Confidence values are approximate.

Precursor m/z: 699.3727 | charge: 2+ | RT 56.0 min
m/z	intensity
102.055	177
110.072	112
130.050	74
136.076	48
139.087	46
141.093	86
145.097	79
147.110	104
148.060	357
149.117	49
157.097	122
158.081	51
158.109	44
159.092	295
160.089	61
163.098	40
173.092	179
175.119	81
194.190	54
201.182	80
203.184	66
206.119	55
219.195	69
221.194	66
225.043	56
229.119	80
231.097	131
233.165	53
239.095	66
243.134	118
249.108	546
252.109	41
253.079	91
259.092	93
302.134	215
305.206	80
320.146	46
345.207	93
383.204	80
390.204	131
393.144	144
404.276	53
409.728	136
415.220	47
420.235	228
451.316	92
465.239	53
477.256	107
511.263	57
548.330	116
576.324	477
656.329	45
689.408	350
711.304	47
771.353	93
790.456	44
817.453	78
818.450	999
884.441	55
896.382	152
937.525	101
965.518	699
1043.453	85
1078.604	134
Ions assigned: 818.450 = b5 | 965.518 = b6 | 249.108 = y2 | 576.324 = b3 | 148.060 = y1 | 689.408 = b4 | 420.235 = b1 | 302.134 = y3-H2O | 173.092 = internal AT | 102.055 = imm E | 1078.604 = b7 | 231.097 = y2-H2O | 157.097 = internal GV | 243.134 = internal LE | 548.330 = a3 | 477.256 = b2 | 937.525 = a6 | 145.097 = internal AT-CO | 130.050 = y1-H2O | 415.220 = y4-H2O | 320.146 = y3 | 790.456 = a5
Plausible peptides:
#1 [iTRAQ8plex]-DGVLEFLATE: high
Chemical formula: C56[13C]7H100N13[15N]O21 | Precursor error: -6.0 ppm | Share of listed intensity explained: 61% | Bonds covered: 9 of 9 | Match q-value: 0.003 | From protein: VCBS repeat-containing protein (C7M84_000902, A0A423TV81) | Protein's organism: Penaeus vannamei | Precursor neutral mass: 1396.731 Da | Stretches of unproven order: none

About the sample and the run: The biological material was derived from Penaeus vannamei. Experimental condition: material: hepatopancreas; treatment: white spot syndrome virus infection; time: 12 h post infection. The proteins had been digested by trypsin. Data were collected on Q Exactive HF.